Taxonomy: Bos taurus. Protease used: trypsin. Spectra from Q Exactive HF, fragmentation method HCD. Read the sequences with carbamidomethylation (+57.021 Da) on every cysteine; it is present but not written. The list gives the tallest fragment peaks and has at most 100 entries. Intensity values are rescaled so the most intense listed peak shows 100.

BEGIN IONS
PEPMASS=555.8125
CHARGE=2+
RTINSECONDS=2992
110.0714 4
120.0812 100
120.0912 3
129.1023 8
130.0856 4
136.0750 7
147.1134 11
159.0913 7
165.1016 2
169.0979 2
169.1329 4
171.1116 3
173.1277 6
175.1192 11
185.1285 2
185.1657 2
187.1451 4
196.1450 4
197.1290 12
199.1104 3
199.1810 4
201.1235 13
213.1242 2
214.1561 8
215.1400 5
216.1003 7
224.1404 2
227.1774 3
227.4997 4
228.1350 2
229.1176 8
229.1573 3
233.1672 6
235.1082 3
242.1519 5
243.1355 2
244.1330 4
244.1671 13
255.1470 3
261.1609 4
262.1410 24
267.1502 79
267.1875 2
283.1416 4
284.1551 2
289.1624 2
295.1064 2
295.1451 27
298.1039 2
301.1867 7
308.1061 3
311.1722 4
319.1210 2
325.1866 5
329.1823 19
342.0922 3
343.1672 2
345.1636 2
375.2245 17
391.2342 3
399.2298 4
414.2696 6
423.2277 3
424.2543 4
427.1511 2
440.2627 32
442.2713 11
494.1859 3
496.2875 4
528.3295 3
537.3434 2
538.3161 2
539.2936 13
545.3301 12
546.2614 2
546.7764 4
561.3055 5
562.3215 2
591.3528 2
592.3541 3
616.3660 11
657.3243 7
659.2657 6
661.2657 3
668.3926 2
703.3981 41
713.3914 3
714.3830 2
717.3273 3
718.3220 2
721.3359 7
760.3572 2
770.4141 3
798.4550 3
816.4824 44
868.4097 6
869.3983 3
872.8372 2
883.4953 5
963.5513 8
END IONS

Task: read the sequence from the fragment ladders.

The precursor has m/z 555.8125 and charge 2+, which gives a neutral mass of 1109.610 Da.

y series read C-terminus first; origin at water plus a proton (19.018):
y1 147.1134: +128.0956 = K
y2 262.1410: +115.0276 = D
y3 375.2245: +113.0835 = L/I
y5 545.3301: +170.1056 = a gap, perhaps A + V, or G + L/I
y6 616.3660: +71.0359 = A
y7 703.3981: +87.0321 = S
y8 816.4824: +113.0843 = L/I
y9 963.5513: +147.0689 = F
Beyond the last y ion, up to the whole peptide (MH+): 147.07 = F

What the steps support is FFLSA<gap 170.1056>LDK; they leave the rest open. Leu and Ile weigh the same, so both are written L.

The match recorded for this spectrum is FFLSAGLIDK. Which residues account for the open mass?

170.1056 = GL (calculated 170.106)
Its calculated mass is 1109.612 Da, and the precursor gives 1109.610.

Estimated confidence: 99%
Peak annotations:
* 120.0812 = F immonium
* 129.1023 = y(1)-H2O
* 130.0856 = y(1)-NH3
* 147.1134 = y(1)
* 171.1116 = int(GL)
* 173.1277 = int(LS-CO)
* 199.1810 = int(LI-CO)
* 201.1235 = int(LS)
* 216.1003 = int(SAG)
* 227.1774 = int(LI)
* 229.1176 = int(ID)
* 233.1672 = int(FL-CO)
* 242.1519 = int(AGL)
* 244.1330 = y(2)-H2O
* 261.1609 = int(FL)
* 262.1410 = y(2)
* 267.1502 = a(2)
* 295.1451 = b(2)
* 329.1823 = int(LSAG)
* 375.2245 = y(3)
* 545.3301 = y(5)
* 616.3660 = y(6)
* 703.3981 = y(7)
* 816.4824 = y(8)
* 963.5513 = y(9)